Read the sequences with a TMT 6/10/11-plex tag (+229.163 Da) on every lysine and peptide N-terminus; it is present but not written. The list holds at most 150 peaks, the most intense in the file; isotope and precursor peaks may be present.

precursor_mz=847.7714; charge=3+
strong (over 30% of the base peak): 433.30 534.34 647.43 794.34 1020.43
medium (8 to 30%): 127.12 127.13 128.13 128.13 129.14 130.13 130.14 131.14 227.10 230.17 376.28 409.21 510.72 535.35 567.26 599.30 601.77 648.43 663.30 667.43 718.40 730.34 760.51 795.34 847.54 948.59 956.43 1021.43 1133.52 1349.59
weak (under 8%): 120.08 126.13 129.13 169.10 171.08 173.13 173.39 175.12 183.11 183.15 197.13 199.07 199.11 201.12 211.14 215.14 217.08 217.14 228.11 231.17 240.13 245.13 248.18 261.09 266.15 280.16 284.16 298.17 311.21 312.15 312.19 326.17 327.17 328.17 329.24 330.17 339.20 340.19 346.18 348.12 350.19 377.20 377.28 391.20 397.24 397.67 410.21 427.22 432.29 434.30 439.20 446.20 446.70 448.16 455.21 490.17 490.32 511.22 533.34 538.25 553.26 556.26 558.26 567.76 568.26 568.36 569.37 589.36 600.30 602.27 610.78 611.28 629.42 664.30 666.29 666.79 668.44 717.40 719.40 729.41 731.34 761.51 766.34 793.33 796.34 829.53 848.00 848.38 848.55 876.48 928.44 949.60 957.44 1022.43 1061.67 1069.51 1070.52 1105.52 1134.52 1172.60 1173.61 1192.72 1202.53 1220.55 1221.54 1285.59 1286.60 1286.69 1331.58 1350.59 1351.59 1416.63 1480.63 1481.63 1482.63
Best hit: M(+15.99)GNDMPEISEMLTSLLTGK
Conf.: 99%
PTMs: oxidation on M1; Chemical formula: C102[13C]8H187N23[15N]2O36S3; Calculated monoisotopic mass: 2540.2942 Da; Precursor mass error: -0.7 ppm; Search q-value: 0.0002; Observed mass: 2540.292 Da
Annotation: 794.34 b_5, 433.30 y_2, 534.34 y_3, 1020.43 b_7, 647.43 y_4, 795.34 b_5 13C, 663.30 b_4, 1021.43 b_7 13C, 230.17 cleaved tag, 227.10 internal PE, 376.28 y_1, 1133.52 b_8, 948.59 y_7, 127.13 tag reporter, 1349.59 b_10, 760.51 y_5, 599.30 b_4-64, 128.13 tag reporter, 730.34 b_5-64, 128.13 tag reporter, 129.14 tag reporter, 648.43 y_4 13C, 130.14 tag reporter, 130.13 tag reporter, 956.43 b_7-64, 127.12 tag reporter, 131.14 tag reporter, 535.35 y_3 13C, 1134.52 b_8 13C, 129.13 tag reporter, 126.13 tag reporter, 1350.59 b_10 13C, 434.30 y_2 13C, 340.19 internal PEI, 1069.51 b_8-64, 796.34 b_5 13C2, 949.60 y_7 13C, 629.42 y_4-18, 348.12 internal SEM, 731.34 b_5-64 13C, 957.44 b_7-64 13C, 761.51 y_5 13C, 215.14 internal LT, 1285.59 b_10-64, 1202.53 b_9-18, 217.08 internal SE, 199.11 internal PE-28, 556.26 internal PEISE, 312.15 internal EIS-18, 427.22 internal PEIS, 664.30 b_4 13C, 1061.67 y_8, 199.07 internal SE-18, 1022.43 b_7 13C2, 1220.55 b_9, 1480.63 b_11, 1416.63 b_11-64, 183.11 internal IS-18, 1192.72 y_9, 1105.52 a_8, 228.11 internal PE 13C, 245.13 internal ML, 1286.60 b_10-64 13C, 328.17 internal MLT-18, 829.53 y_6-18, 1481.63 b_11 13C, 377.28 y_1 13C, 217.14 internal ML-28, 1221.54 b_9 13C, 231.17 cleaved tag 13C, 330.17 internal EIS, 197.13 internal LT-18, 201.12 internal IS, 1482.63 b_11 13C2, 1331.58 b_10-18, 1070.52 b_8-64 13C, 1351.59 b_10 13C2, 173.13 internal IS-28, 261.09 internal EM, 766.34 a_5, 377.20 b_1, 600.30 b_4-64 13C, 346.18 internal MLT

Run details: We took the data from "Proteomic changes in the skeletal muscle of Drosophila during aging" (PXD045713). This sample is of Drosophila melanogaster origin. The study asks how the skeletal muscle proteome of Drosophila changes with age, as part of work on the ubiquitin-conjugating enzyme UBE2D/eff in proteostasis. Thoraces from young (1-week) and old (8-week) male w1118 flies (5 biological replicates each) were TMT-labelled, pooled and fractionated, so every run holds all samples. Proteins were subjected to digestion with trypsin. For these measurements the instrument was Orbitrap Fusion and fragmentation was done by HCD.